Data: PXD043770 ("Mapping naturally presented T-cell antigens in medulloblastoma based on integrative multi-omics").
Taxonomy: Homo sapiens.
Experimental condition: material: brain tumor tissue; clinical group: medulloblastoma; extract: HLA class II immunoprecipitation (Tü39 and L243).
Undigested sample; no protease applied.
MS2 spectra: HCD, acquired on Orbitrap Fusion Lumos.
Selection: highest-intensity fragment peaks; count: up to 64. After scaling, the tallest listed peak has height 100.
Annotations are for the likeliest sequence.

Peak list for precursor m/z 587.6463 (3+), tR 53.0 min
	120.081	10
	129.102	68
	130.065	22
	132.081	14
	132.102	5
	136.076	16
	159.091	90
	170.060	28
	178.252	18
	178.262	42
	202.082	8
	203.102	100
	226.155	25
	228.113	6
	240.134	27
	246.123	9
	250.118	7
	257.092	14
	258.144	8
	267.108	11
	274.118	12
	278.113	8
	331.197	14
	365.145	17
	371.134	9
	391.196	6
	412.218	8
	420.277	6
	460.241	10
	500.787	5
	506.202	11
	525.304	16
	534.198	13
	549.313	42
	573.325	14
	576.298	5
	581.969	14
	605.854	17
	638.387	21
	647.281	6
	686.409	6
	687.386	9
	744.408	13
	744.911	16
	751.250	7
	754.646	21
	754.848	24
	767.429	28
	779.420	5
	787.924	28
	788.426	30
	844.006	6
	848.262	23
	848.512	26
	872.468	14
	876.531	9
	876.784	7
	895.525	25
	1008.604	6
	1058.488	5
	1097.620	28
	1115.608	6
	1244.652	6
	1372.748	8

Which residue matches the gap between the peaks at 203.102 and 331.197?
The gap is 128.095, which matches lysine (K), residue mass 128.095.

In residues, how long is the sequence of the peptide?
Length: 15 residues.

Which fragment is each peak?
* 203.102 = y2 +PS
* 331.197 = y3 +K
* 460.241 = y4 +E
* 573.325 = y5 +I
* 686.409 = y6 +I
* 872.468 = y8 +GE
* 500.787 = y9^2+ +K
* 1097.620 = y10 +P
* 549.313 = y10^2+
* 605.854 = y11^2+ +L
* 687.386 = y12^2+ +Y
* 744.408 = y13^2+ +N
* 787.924 = y14^2+ +S
* 274.118 = b2 +WS
* 371.134 = b3-NH3
* 534.198 = b4-NH3
* 647.281 = b5-NH3
* 1058.488 = b9-NH3
* 246.123 = a2
* 581.969 = parent-NH3^3+
* 202.082 = int. SN
* 226.155 = int. PK
* 240.134 = int. EK-H2O
* 250.118 = int. NY-CO
* 258.144 = int. EK
* 278.113 = int. NY
* 365.145 = int. SNY
* 391.196 = int. NYL
* 412.218 = int. PKGE
* 525.304 = int. PKGEI
* 638.387 = int. PKGEII
* 136.076 = imm. Y
* 159.091 = imm. W
* 744.911 = y13^2+ M+1
* 788.426 = y14^2+ M+1

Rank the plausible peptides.
WSNYLPKGEIIEKPS, probability 0.99